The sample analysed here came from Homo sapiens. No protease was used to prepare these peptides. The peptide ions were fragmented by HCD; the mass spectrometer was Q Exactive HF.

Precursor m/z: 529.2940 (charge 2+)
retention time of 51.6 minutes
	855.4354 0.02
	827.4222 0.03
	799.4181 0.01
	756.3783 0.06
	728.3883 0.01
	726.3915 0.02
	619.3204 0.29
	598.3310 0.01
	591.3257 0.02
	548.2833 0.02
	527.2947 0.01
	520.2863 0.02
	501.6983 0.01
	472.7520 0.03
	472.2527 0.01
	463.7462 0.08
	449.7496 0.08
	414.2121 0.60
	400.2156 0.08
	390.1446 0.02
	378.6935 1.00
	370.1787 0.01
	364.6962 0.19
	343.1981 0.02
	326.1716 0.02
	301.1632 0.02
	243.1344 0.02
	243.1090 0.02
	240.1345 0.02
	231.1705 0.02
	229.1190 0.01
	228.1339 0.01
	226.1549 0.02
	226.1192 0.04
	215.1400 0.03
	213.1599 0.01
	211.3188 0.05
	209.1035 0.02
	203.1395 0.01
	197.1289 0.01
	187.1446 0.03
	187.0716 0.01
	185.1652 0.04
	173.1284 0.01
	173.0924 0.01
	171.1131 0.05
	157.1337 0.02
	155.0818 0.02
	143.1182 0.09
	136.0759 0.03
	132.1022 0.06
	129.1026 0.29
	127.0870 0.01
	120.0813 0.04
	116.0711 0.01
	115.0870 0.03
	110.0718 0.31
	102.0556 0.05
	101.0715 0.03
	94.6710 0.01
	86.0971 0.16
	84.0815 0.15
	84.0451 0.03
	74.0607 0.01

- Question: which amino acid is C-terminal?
  Leucine or isoleucine [L/I].

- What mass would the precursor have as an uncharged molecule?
  The neutral mass is 1056.573 Da, from (m/z − 1.00728) × 2.

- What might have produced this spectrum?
  REVYAHAVL (prob. 95%)

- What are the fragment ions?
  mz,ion
132.1022,y1
231.1705,y2
548.2833,b4
619.3204,b5
756.3783,b6
378.6935,b6^2
827.4222,b7
414.2121,b7^2
463.7462,b8^2
213.1599,y2-H2O
370.1787,b6-NH3^2
591.3257,a5
728.3883,a6
799.4181,a7
520.2863,parent-H2O^2
143.1182,internal AV-CO
171.1131,internal AV
209.1035,internal AH
229.1190,internal EV
84.0451,immonium E-H2O
86.0971,immonium L/I
102.0556,immonium E
110.0718,immonium H
136.0759,immonium Y